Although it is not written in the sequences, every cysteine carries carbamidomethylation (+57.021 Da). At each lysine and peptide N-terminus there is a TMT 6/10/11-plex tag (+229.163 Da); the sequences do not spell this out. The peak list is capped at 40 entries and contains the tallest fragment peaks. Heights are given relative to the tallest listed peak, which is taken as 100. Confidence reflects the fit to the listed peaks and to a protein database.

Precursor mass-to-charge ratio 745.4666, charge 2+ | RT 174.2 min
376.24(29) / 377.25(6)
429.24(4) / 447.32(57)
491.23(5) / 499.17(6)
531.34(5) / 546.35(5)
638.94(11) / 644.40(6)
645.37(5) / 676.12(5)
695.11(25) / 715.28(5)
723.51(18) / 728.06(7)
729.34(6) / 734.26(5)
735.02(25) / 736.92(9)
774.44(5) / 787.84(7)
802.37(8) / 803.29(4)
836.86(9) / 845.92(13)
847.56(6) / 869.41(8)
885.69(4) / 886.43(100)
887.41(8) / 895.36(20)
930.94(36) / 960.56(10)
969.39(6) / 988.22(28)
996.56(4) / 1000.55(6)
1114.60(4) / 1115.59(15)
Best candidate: TTVLELLDK
Reliability: 0.95
Molecular formula: C62[13C]8H122N12[15N]2O20
Calculated mass: 1488.9169 Da
Error: +1.2 ppm
Matched intensity: 30%
Bond coverage: 5 of 8
Organism: Homo sapiens
Peptide ends: one end was not made by the enzyme
Fragment assignments: 376.24: y1, 377.25: y1 M+1, 491.23: y2, 531.34: b3, 644.40: b4, 886.43: b6, 887.41: b6 M+1, 1114.60: b8

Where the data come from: The analysed material came from Homo sapiens. The digestion used trypsin. Mass spectrometer Orbitrap Fusion Lumos, fragmentation CID. Fragment masses are of low resolution, good to about 0.5 m/z.